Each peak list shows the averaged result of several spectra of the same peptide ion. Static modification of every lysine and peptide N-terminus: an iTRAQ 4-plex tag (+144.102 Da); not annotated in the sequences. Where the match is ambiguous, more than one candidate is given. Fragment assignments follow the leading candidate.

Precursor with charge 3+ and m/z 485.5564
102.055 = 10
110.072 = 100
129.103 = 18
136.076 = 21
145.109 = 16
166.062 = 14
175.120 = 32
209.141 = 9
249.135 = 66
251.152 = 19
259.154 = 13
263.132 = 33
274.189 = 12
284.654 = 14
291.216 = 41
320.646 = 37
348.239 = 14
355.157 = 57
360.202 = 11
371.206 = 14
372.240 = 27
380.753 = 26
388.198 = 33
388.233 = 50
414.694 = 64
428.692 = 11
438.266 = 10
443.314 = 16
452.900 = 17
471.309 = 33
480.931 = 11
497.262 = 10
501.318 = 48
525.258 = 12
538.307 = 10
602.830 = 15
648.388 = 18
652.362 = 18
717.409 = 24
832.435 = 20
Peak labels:
175.120 y1
274.189 y2
388.233 y3
501.318 y4
648.388 y5
259.154 b1
388.198 b2
525.258 b3
263.132 b3++
320.646 b4++
371.206 y3-NH3
717.409 y6-H3PO4
832.435 y7-H3PO4
355.157 b5-H3PO4++
428.692 b6-H3PO4++
360.202 a2
497.262 a3
452.900 p-H3PO4+++
102.055 imm E
110.072 imm H
145.109 tag ion
Likeliest peptide: NEHDS(ph)FINVR
Certainty: 0.99
Modifications: phosphorylation on S5
Order taken from the database: none

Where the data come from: Sample organism: Plasmodium falciparum. Which fragmentation method? HCD.